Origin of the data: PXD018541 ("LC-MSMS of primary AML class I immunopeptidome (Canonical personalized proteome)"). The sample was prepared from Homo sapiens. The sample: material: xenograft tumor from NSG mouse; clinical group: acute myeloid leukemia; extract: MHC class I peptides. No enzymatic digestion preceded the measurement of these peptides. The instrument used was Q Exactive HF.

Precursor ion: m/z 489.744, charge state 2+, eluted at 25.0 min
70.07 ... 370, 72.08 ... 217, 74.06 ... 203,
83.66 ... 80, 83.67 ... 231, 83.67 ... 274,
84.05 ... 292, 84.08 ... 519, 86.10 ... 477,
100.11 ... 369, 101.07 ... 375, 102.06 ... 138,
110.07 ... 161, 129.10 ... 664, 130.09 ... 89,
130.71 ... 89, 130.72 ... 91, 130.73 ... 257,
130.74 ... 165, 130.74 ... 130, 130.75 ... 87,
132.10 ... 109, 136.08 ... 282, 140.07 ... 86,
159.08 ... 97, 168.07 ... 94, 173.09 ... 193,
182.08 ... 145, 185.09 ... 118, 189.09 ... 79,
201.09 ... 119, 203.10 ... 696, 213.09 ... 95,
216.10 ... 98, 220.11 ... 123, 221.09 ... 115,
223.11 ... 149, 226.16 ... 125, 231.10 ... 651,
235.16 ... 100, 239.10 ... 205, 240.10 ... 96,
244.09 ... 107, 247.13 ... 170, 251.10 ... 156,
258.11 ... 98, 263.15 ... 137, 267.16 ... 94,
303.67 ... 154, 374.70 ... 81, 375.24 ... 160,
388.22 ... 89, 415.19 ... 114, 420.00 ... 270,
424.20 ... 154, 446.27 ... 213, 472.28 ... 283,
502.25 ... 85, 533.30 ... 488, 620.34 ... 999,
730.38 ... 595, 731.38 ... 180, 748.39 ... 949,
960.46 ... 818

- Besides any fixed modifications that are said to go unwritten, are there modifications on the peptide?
  No.

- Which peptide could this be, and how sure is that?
  TEQSSASRL (99%)

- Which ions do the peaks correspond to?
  {"74.06": "a1", "84.05": "imm E-18", "86.10": "imm L/I", "101.07": "imm Q", "102.06": "imm E", "132.10": "y1", "159.08": "int. SA", "203.10": "a2", "213.09": "b2-18", "216.10": "int. QS", "231.10": "b2", "240.10": "int. EQ-18", "258.11": "int. EQ", "267.16": "y5^2", "374.70": "y7^2", "375.24": "y3", "415.19": "b8-18^2", "424.20": "b8^2", "446.27": "y4", "533.30": "y5", "620.34": "y6", "730.38": "y7-18", "731.38": "y7-17", "748.39": "y7"}